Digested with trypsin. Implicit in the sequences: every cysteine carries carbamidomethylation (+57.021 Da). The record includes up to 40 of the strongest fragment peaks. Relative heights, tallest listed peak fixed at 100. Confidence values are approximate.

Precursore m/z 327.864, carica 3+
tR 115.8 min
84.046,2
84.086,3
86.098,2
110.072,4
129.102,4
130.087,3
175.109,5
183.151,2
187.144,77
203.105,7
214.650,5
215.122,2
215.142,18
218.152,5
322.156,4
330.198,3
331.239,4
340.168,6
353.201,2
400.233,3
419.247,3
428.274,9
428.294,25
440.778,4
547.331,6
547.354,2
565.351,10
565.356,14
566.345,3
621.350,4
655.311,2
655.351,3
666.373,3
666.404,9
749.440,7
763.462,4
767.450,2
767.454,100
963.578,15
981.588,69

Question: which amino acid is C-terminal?
Lysine (K)

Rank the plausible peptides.
1. TITTHPLAK (firm, 99%)

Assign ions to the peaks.
y2+ 218.152 | y3+ 331.239 | y4+ 428.294 | y4++ 214.650 | y5+ 565.351 | y6+ 666.404 | y7+ 767.450 | y8++ 440.778 | b2+ 215.142 | y1-H2O+ 129.102 | y1-NH3+ 130.087 | y7-H2O+ 749.440 | a2+ 187.144 | precursor+ 981.588 | int TTH-H2O 322.156 | int TTH 340.168 | int HPLA 419.247 | Imm-L/I 86.098 | Imm-H 110.072 | y5+ isotope 566.345

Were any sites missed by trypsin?
No site was missed.

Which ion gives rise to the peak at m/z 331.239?
Ion: y3+. m/z: 331.239. Corresponds to the last 3 residues (LAK), charge 1+.

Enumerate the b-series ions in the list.
b2.

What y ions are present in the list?
y2, y3, y4, y5, y6, y7 and y8.